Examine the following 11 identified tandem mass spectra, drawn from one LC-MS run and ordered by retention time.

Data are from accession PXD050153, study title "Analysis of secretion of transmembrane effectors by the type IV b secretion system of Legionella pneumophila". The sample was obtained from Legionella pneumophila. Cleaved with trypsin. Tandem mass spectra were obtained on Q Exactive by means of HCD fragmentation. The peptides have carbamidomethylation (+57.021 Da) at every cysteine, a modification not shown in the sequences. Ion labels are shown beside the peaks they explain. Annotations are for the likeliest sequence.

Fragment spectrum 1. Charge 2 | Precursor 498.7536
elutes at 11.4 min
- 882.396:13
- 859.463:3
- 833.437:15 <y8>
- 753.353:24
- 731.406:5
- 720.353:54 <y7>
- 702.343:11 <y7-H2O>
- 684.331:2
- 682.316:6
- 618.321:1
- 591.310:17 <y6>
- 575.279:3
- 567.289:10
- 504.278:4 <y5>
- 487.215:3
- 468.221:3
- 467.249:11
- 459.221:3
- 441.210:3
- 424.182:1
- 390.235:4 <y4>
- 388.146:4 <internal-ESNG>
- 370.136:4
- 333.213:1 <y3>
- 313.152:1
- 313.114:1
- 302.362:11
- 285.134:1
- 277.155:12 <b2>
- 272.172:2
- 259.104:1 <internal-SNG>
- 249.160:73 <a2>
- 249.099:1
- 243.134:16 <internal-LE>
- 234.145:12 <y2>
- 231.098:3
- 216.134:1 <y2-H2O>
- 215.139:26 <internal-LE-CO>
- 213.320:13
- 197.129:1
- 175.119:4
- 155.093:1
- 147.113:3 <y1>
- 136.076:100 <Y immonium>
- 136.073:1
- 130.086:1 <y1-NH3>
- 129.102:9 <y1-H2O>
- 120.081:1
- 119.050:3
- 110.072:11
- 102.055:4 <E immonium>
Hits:
1) YLESNGVSK [99%]
Molecular formula: C43H69N11O16; Calculated mass: 995.4924 Da; Error: +0.3 ppm; Share of listed intensity explained: 71%

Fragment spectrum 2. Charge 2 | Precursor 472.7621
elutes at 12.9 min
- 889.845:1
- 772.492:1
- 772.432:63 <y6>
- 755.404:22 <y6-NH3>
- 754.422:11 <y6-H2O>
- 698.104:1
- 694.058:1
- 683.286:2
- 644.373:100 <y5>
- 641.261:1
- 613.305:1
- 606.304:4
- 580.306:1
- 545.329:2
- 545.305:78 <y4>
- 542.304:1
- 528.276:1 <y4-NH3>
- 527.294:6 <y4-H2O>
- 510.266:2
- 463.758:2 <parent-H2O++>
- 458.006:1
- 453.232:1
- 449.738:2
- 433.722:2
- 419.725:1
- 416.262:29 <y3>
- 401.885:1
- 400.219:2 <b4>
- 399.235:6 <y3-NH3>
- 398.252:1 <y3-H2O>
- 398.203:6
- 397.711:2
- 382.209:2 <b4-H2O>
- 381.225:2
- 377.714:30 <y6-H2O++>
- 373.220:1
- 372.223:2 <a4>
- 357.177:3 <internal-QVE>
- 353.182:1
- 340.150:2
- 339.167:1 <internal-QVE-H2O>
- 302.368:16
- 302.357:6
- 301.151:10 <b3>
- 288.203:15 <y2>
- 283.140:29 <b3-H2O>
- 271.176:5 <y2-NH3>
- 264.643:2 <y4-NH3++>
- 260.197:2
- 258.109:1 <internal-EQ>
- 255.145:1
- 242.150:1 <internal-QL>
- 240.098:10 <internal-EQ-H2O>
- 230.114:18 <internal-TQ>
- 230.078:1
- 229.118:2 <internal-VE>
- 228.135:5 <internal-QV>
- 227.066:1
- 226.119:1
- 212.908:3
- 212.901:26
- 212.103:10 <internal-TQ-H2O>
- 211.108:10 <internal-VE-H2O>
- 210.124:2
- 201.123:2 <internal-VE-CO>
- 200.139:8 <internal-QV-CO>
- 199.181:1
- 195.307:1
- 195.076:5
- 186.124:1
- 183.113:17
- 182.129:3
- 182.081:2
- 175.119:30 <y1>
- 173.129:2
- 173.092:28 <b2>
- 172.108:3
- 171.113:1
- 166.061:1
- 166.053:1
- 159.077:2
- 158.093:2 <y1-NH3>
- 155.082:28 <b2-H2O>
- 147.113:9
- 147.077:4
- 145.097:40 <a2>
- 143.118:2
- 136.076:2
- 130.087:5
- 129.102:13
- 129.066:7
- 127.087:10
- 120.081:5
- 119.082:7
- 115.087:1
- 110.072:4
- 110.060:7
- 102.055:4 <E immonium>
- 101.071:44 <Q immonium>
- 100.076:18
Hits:
1) ATQVEQLR [99%]
Molecular formula: C39H69N13O14; Calculated mass: 943.5087 Da; Error: +1.0 ppm; Share of listed intensity explained: 74%

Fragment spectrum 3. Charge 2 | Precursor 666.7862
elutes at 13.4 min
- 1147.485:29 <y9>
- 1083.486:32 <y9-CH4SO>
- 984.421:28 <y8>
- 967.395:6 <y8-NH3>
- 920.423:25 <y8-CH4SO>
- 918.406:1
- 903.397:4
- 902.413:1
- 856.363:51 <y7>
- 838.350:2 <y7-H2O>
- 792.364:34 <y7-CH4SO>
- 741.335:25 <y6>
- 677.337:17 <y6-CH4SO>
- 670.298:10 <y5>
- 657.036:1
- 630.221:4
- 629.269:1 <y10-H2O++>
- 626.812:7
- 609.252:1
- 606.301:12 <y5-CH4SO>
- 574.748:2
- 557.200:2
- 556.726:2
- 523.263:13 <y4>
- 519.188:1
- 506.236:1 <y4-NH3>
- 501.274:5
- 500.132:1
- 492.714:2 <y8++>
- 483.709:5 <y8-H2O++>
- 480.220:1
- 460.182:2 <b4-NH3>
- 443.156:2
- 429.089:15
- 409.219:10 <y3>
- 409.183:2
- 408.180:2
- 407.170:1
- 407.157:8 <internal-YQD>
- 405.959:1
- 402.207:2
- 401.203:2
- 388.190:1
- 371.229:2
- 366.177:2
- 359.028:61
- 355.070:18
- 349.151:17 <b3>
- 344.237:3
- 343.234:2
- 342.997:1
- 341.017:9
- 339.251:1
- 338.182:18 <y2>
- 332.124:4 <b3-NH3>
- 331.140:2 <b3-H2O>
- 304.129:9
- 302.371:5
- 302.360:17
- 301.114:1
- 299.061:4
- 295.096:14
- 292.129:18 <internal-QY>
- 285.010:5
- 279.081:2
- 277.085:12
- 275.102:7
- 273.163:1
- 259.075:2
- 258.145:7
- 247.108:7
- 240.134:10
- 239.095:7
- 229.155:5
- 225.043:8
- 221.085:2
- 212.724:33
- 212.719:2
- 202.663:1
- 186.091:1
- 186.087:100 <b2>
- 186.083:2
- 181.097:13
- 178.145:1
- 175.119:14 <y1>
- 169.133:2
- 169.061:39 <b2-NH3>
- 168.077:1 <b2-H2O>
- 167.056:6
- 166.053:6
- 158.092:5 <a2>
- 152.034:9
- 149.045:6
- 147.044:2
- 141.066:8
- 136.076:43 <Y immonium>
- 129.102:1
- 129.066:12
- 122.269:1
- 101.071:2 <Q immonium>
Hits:
1) GQYQDAM[Oxidation]NAYR [99%]
Molecular formula: C55H81N17O20S; Calculated mass: 1331.5564 Da; Error: +1.0 ppm; Share of listed intensity explained: 60%

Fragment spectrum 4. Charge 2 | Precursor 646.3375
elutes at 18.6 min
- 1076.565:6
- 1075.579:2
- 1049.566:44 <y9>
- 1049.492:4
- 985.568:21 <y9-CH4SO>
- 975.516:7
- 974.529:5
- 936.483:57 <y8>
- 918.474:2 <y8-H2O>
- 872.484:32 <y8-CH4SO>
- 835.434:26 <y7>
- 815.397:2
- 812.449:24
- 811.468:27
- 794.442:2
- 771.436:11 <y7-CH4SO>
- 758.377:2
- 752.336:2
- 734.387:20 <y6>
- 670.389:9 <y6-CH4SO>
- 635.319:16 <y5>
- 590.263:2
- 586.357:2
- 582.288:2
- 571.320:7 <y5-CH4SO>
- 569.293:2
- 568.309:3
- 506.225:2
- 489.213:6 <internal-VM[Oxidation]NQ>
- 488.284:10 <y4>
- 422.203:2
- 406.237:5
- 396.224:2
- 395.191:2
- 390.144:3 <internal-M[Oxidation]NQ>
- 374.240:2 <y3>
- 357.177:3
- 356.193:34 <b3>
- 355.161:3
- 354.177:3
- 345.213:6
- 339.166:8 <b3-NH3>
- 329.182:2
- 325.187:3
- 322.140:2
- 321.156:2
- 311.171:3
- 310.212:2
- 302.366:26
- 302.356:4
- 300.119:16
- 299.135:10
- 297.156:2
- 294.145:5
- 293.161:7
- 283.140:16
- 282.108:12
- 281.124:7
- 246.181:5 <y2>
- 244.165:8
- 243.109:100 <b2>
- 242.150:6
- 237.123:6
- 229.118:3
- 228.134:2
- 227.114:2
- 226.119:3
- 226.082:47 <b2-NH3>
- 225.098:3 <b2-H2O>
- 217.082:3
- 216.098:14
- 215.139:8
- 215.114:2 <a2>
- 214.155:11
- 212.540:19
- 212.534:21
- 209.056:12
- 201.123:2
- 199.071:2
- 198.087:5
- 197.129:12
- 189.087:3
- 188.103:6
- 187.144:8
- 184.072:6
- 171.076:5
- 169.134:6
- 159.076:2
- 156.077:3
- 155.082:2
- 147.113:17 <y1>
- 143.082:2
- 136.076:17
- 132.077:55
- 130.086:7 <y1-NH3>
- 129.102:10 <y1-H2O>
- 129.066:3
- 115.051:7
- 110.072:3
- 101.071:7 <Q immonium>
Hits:
1) NQLTTVM[Oxidation]NQVK [99%]
Molecular formula: C53H94N16O19S; Calculated mass: 1290.6602 Da; Error: +0.2 ppm; Share of listed intensity explained: 50%

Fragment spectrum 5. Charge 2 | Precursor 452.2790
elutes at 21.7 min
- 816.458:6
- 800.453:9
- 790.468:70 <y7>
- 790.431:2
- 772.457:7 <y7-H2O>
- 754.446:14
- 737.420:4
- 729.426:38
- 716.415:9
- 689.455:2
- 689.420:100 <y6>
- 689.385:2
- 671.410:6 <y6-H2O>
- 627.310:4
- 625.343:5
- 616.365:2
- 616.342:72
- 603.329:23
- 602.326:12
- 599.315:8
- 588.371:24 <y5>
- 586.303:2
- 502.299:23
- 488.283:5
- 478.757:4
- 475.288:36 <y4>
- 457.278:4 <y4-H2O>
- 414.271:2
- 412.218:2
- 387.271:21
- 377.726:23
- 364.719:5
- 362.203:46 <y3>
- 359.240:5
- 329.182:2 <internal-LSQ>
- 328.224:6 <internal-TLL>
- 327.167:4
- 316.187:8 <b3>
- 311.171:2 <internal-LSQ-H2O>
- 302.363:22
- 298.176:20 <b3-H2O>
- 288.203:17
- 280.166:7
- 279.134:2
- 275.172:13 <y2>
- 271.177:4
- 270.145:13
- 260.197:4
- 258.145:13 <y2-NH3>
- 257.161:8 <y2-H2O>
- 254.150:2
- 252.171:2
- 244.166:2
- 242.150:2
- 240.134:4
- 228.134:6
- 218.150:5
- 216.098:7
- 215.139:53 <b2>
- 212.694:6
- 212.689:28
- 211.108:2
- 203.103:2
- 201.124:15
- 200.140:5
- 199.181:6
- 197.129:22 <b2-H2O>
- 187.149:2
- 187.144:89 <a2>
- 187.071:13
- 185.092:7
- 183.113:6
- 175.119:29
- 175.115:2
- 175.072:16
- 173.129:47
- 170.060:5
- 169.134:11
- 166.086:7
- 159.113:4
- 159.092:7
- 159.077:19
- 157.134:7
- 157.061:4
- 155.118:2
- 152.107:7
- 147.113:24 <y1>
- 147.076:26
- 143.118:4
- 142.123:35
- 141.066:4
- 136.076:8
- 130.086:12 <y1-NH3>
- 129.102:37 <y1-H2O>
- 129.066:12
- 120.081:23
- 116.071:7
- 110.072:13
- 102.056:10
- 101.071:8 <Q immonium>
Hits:
1) ITTLLSQK [99%]
Molecular formula: C40H74N10O13; Calculated mass: 902.5437 Da; Error: -0.3 ppm; Share of listed intensity explained: 43%

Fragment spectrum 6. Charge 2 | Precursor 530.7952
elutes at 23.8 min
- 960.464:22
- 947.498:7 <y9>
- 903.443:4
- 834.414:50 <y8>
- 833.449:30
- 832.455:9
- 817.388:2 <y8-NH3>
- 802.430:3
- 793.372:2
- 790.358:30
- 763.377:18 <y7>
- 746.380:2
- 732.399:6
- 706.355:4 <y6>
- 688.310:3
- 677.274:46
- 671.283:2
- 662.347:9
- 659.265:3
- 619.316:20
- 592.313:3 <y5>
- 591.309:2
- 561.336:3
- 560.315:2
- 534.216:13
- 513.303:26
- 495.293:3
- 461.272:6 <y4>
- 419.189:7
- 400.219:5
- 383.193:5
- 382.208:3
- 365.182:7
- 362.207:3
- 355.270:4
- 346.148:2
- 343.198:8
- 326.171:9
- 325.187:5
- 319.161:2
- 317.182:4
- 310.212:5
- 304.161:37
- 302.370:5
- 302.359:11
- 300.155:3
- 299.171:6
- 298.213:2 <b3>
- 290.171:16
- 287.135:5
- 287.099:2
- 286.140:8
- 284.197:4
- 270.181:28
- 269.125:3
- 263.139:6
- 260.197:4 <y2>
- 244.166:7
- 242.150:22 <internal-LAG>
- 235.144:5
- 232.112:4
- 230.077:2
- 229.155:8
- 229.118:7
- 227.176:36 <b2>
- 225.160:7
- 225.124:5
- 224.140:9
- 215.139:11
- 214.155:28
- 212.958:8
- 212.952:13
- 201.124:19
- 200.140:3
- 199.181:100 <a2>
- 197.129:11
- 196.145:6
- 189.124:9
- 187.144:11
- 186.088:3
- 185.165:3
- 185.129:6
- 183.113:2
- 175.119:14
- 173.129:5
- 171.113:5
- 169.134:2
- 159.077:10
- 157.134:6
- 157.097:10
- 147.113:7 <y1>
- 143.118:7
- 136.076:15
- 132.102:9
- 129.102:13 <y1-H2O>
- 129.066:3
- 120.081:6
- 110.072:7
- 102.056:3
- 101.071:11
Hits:
1) LLAGNMSNLK [99%]
Molecular formula: C45H81N13O14S; Calculated mass: 1059.5747 Da; Error: +1.1 ppm; Share of listed intensity explained: 27%

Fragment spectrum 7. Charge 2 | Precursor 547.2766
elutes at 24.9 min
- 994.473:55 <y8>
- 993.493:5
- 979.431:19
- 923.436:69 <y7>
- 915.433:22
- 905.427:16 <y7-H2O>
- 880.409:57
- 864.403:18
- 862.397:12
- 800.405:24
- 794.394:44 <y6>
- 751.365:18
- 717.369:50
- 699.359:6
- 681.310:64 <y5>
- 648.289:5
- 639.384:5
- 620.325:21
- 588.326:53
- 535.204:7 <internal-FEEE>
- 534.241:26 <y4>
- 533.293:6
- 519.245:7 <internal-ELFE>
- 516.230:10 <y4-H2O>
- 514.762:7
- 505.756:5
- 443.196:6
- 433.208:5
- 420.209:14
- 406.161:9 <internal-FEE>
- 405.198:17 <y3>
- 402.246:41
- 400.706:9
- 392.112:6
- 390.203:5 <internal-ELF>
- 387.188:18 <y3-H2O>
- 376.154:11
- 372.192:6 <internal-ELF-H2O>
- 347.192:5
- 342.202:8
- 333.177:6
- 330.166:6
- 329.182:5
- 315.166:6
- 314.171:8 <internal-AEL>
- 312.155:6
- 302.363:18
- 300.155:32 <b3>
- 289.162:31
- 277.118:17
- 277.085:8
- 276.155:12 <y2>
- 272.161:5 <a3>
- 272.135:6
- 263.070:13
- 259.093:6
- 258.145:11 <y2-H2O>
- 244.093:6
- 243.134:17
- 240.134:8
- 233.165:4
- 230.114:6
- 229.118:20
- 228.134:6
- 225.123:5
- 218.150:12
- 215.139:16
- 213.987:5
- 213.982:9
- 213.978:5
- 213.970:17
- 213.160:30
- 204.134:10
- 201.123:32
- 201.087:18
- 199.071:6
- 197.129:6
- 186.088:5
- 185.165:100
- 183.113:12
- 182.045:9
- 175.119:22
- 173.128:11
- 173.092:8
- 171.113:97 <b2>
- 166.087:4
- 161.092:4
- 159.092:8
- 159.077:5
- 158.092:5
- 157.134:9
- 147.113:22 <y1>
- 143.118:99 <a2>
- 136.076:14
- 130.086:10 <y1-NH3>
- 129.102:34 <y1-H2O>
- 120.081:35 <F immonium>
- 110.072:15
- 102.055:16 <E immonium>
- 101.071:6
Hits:
1) VAELFEEEK [99%]
Molecular formula: C49H76N10O18; Calculated mass: 1092.5339 Da; Error: +4.3 ppm; Share of listed intensity explained: 41%

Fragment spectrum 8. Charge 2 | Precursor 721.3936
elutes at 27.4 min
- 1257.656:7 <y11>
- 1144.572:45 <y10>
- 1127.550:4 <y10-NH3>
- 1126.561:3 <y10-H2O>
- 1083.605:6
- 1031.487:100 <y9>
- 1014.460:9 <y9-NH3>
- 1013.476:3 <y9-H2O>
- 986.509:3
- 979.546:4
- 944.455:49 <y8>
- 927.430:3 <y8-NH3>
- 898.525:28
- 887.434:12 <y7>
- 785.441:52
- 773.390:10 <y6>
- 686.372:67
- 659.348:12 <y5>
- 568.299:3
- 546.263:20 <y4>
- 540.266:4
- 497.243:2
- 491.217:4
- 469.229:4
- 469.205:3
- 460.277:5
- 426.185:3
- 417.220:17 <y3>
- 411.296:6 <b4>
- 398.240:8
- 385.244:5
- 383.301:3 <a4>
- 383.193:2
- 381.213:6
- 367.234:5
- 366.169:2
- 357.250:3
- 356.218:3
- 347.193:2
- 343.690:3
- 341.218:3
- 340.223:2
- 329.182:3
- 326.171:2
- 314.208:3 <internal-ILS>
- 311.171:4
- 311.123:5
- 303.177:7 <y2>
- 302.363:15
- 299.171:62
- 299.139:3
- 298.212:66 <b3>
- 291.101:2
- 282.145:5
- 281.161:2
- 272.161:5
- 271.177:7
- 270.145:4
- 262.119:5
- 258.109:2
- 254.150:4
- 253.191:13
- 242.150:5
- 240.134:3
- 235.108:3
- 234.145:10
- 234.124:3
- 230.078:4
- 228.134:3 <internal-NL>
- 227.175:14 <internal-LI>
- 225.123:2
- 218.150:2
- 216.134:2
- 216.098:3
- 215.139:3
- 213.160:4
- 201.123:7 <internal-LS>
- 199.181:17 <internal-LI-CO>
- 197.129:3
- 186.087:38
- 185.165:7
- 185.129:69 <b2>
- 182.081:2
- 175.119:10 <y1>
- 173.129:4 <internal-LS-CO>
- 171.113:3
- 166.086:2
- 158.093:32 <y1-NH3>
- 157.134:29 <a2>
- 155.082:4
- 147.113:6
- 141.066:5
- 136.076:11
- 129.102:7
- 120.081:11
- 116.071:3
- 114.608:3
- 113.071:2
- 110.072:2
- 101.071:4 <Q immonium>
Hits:
1) ALILSGNNLENQR [99%]
Molecular formula: C60H104N20O21; Calculated mass: 1440.7685 Da; Error: +2.9 ppm; Share of listed intensity explained: 52%

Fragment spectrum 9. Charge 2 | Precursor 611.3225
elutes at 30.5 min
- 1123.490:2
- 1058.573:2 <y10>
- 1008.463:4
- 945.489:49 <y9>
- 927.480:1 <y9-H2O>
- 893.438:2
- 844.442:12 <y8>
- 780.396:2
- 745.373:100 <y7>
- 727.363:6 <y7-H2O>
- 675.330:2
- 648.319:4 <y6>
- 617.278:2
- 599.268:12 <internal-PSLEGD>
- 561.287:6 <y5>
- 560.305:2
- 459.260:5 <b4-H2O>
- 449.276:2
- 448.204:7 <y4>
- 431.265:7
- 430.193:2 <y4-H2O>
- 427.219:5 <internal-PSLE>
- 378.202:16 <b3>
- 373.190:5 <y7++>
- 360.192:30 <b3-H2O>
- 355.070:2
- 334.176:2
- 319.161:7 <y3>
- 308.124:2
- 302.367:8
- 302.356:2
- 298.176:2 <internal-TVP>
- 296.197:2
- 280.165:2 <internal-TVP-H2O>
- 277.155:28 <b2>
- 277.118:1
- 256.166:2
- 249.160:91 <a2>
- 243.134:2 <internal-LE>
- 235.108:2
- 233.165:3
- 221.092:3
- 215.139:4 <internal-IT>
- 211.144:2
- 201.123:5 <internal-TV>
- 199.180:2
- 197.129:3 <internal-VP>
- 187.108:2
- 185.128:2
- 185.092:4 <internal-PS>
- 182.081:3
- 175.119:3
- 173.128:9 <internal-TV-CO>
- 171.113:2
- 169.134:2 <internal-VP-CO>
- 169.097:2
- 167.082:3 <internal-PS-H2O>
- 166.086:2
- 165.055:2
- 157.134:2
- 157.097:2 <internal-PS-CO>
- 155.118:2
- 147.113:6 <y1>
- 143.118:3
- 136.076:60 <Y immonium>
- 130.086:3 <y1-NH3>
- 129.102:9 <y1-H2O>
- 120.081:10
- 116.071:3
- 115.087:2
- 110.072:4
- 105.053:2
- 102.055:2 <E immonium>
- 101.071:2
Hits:
1) YITVPSLEGDK [99%]
Molecular formula: C55H88N12O19; Calculated mass: 1220.6289 Da; Error: +1.3 ppm; Share of listed intensity explained: 83%

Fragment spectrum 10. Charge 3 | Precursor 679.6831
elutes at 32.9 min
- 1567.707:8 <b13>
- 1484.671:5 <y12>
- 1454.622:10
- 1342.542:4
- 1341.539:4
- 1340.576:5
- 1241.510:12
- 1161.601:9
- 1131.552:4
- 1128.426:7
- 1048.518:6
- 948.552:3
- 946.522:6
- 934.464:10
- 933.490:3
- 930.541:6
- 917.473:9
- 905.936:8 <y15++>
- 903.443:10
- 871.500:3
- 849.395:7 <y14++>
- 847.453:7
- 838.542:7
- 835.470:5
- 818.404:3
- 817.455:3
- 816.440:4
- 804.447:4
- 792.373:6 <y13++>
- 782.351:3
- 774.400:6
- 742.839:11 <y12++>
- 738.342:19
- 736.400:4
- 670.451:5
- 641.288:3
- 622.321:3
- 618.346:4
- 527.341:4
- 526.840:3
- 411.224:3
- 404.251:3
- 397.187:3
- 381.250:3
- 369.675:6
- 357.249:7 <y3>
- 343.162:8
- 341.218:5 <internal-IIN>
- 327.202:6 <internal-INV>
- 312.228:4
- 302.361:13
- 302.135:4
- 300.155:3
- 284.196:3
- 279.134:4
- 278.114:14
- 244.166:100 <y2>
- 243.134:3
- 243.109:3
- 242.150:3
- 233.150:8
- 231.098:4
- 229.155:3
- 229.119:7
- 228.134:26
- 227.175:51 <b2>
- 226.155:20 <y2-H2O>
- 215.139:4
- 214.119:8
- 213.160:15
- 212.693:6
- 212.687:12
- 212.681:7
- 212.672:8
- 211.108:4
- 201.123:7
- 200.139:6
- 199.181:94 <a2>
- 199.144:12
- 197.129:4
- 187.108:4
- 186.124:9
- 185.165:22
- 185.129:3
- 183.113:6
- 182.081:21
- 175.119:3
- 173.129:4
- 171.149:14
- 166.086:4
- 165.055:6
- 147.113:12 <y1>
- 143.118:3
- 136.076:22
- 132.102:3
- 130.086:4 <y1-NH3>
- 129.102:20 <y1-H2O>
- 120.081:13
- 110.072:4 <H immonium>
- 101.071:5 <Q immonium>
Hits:
1) LIINVSEDQCHEELIPK [99%]
Molecular formula: C88H145N23O30S; Calculated mass: 2036.0248 Da; Error: +1.3 ppm; Share of listed intensity explained: 40%

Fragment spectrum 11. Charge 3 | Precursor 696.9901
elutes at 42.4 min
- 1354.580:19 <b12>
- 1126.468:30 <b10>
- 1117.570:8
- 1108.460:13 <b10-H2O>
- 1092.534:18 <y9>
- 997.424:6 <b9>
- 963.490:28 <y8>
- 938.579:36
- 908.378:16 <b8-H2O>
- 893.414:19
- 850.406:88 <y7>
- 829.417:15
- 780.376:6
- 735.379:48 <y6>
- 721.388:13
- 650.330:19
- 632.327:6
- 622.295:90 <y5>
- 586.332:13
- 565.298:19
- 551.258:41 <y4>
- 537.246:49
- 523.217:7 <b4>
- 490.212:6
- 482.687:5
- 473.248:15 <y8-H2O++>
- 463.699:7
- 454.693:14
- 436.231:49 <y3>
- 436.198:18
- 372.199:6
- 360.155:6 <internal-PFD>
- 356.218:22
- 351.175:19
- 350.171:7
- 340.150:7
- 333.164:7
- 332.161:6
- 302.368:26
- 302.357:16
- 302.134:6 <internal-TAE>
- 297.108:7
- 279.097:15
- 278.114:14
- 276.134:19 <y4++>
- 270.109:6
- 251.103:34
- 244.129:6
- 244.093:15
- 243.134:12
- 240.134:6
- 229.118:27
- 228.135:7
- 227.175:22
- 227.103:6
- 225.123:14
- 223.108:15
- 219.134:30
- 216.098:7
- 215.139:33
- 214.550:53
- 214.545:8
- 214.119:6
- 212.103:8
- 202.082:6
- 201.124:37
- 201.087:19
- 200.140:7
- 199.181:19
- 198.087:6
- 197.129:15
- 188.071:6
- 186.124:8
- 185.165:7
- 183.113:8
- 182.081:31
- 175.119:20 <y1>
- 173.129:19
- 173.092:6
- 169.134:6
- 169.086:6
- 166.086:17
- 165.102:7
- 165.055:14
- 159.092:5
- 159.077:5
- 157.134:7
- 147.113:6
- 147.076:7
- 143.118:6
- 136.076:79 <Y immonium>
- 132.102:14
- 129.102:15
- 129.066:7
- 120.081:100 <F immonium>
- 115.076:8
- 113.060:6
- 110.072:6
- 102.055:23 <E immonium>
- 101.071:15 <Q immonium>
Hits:
1) YPFDSSQTAEIDIADFNR [99%]
Molecular formula: C92H133N23O33; Calculated mass: 2087.9436 Da; Error: +2.3 ppm; Share of listed intensity explained: 41%